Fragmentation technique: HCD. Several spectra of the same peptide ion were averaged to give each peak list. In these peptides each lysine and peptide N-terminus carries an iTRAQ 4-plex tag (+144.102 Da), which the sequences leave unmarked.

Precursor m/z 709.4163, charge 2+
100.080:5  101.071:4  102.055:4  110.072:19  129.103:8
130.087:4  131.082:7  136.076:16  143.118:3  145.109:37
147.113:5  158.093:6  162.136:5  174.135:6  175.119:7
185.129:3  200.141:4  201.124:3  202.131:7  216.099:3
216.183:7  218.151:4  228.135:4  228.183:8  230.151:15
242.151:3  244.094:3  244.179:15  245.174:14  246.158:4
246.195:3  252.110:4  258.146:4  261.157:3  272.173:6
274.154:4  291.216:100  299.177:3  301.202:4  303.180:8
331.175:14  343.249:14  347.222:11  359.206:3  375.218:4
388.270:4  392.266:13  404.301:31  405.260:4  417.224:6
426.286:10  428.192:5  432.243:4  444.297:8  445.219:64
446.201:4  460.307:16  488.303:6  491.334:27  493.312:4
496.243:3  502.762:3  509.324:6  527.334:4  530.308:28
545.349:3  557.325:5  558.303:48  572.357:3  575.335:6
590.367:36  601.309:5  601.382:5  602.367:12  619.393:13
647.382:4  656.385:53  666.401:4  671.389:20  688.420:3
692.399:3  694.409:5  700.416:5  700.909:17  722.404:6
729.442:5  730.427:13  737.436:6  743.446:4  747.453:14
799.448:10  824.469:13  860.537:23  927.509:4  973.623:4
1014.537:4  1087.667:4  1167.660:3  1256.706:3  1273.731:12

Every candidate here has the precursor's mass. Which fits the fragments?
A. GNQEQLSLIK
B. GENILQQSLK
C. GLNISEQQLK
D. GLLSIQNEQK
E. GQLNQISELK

GENILQQSLK, listed as B. Matched ions (b and y): 4 for A, 16 for B, 4 for C, 2 for D and 5 for E.

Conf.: 0.99
Fragment annotation: 291.216 = y1 | 445.219 = b3 | 558.303 = b4 | 145.109 = cleaved tag | 404.301 = y2 | 530.308 = a4 | 491.334 = y3 | 860.537 = y6 | 671.389 = b5 | 700.909 = precursor-NH3++ | 747.453 = y5 | 331.175 = b2 | 619.393 = y4 | 730.427 = y5-NH3 | 602.367 = y4-NH3 | 799.448 = b6 | 303.180 = a2 | 202.131 = b1 | 417.224 = a3 | 174.135 = a1 | 729.442 = y5-H2O | 601.382 = y4-H2O | 700.416 = precursor-H2O++ | 428.192 = b3-NH3 | 228.135 = internal NI | 927.509 = b7 | 973.623 = y7 | 101.071 = imm. Q | 1087.667 = y8 | 200.141 = internal NI-CO | 1014.537 = b8 | 102.055 = imm. E | 201.124 = internal SL | 216.099 = internal QS | 242.151 = internal LQ | 244.094 = internal EN